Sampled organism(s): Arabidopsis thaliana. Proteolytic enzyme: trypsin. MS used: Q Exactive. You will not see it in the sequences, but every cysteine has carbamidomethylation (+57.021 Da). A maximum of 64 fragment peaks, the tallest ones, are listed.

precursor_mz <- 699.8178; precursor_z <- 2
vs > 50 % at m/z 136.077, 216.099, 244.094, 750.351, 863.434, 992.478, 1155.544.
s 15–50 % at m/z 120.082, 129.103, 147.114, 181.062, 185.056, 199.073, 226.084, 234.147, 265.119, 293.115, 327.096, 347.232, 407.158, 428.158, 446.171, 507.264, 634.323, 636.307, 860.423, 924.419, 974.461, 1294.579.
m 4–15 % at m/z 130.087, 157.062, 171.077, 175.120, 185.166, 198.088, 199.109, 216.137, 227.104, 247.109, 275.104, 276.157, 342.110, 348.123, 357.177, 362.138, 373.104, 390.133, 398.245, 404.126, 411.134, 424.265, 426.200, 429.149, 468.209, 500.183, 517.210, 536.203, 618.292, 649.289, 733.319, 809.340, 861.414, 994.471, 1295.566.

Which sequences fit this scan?
NEYELNECLSK
Confidence: confident

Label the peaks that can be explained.
y1	147.114
y2	234.147
y3	347.232
y4	507.264
y5	636.307
y6	750.351
y7	863.434
y8	992.478
y9	1155.544
b2	244.094
b3	407.158
b4	536.203
b5	649.289
y1-H2O	129.103
y1-NH3	130.087
y2-H2O	216.137
y5-H2O	618.292
y6-NH3	733.319
y8-H2O	974.461
b2-H2O	226.084
b3-NH3	390.133
a2	216.099
internal EY-CO	265.119
internal EY-H2O	275.104
internal EY	293.115
internal ELN	357.177
internal NEC	404.126
internal LNEC	517.210
imm Y	136.077